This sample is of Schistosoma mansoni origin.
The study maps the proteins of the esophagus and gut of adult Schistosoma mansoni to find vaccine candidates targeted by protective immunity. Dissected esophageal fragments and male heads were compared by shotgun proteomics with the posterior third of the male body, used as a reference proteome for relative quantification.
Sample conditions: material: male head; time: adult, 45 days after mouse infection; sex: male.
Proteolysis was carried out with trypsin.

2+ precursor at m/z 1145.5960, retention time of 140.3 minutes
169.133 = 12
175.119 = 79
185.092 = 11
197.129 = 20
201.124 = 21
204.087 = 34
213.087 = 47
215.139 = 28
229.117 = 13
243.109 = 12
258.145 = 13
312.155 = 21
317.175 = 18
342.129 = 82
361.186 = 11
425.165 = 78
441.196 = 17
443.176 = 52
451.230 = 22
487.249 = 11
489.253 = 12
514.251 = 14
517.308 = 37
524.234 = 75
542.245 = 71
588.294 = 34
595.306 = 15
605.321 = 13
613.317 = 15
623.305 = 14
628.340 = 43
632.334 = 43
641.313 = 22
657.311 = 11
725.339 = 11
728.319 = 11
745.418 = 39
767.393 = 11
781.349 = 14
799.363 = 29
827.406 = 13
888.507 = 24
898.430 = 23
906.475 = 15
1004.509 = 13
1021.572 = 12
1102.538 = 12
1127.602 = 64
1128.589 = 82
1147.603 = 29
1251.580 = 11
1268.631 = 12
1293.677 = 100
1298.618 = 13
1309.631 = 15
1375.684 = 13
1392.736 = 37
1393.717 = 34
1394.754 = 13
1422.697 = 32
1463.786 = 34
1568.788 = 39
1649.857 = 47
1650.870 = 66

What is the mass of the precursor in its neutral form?
M = (m/z − 1.00728) × 2 = 2289.177 Da.

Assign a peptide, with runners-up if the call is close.
VPDETVWAVGSQYILDNQKK
ID confidence: good, 90%

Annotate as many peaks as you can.
517.308: y4
632.334: y5
745.418: y6
1021.572: y8
1293.677: y11
1392.736: y12
1463.786: y13
1649.857: y14
197.129: b2
312.155: b3
441.196: b4
542.245: b5
641.313: b6
898.430: b8
524.234: b5-18
623.305: b6-18
169.133: a2
514.251: a5
613.317: a6
342.129: int(PDE)
443.176: int(PDET)
728.319: int(PDETVW)
1650.870: y14 M+1

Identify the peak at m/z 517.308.
m/z 517.308: y4, the last 4 residues (NQKK), charge 1+.